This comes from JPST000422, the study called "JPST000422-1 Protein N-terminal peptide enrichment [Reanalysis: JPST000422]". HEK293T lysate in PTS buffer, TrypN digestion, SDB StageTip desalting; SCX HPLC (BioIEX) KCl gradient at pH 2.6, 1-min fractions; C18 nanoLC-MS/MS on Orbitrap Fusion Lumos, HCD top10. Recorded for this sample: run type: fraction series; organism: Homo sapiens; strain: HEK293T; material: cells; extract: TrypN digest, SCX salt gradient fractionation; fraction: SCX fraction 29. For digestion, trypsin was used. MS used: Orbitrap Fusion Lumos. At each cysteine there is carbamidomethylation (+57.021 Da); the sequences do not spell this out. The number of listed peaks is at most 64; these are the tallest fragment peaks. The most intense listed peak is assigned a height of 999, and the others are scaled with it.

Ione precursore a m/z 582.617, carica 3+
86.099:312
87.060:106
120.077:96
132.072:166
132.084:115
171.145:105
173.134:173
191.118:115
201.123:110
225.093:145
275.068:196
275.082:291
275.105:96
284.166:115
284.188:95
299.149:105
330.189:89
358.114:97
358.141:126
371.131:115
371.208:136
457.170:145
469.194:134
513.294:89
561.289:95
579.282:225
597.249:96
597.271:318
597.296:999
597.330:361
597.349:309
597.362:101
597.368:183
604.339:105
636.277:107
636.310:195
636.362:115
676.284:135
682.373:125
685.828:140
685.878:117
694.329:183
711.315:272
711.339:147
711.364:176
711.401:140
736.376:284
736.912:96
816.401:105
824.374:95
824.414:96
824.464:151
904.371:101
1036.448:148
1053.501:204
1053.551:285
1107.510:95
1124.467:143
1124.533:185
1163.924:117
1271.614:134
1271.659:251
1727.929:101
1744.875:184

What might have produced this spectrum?
NCTVFANDLNPESHK, probability 0.99

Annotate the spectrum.
m/z 86.099: Imm-L/I
m/z 201.123: int. TV
m/z 275.082: b(2)
m/z 284.166: y(2)
m/z 299.149: y(5)²⁺
m/z 358.114: b(3)-H2O
m/z 371.208: y(3)
m/z 457.170: b(4)-H2O
m/z 579.282: y(5)-H2O
m/z 597.296: y(5)
m/z 636.310: y(11)²⁺
m/z 676.284: b(6)-NH3
m/z 685.828: y(12)²⁺
m/z 694.329: y(6)-NH3
m/z 711.339: y(6)
m/z 736.376: y(13)²⁺
m/z 816.401: y(14)²⁺
m/z 824.414: y(7)
m/z 904.371: b(8)-H2O
m/z 1036.448: y(9)-NH3
m/z 1053.501: y(9)
m/z 1107.510: y(10)-NH3
m/z 1124.533: y(10)
m/z 1271.614: y(11)

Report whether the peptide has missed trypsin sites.
Count: 0.

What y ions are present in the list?
y2, y3, y5, y6, y7, y9, y10, y11, y12, y13 and y14.